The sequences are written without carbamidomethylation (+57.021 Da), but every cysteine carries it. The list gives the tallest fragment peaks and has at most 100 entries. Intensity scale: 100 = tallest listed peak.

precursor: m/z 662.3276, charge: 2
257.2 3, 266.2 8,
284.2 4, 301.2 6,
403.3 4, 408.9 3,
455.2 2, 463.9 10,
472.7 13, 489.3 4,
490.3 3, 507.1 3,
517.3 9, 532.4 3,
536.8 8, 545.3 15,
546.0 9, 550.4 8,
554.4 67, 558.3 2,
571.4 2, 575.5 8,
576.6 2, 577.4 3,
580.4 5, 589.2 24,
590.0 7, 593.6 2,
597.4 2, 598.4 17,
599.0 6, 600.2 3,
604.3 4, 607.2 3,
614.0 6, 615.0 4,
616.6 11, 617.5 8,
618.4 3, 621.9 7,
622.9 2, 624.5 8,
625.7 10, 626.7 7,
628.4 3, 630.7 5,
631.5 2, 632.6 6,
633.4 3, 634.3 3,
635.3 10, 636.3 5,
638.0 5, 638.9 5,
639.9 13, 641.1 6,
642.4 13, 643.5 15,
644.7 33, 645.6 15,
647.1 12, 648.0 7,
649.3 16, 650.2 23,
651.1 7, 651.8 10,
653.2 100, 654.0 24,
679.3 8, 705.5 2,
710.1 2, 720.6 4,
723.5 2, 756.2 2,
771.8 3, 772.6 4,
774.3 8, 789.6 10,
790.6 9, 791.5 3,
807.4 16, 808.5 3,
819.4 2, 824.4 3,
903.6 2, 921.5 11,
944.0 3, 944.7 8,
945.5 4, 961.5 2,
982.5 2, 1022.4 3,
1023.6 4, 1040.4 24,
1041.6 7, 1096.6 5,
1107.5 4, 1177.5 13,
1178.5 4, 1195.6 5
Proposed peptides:
  SEYHQEFLHK[Label:13C(6)] - firm
Modified residues: a heavy SILAC label on K10 | Molecular formula: C54[13C]6H84N16O18 | Calculated mass: 1322.6351 Da | Explained intensity: 30% | Bonds covered: 5 of 9 | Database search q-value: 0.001 | Organism: Saccharomyces cerevisiae | Precursor neutral mass: 1322.641 Da | Order not fixed by the main ion series: S1-E2, Q5-E6, L8-K10
Identified fragments:
precursor-18^2	653.2
y8^2	554.4
y6	807.4
b7	921.5
y7-18^2	463.9
b4	517.3
y4	550.4
y7	944.7
b6	774.3
y7 iso1	945.5
a4	489.3
y8	1107.5
y3	403.3
y6 iso1	808.5
y4-18	532.4

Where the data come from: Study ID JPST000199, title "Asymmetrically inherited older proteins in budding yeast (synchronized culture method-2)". Species sampled: Saccharomyces cerevisiae. The sample: run type: fraction series; material: mother cells; time: one synchronized cell cycle from virgin G1 cells; fraction: 14. Cleaved with trypsin. The measurements were made on LTQ Orbitrap. Fragment tolerance: 0.5 m/z.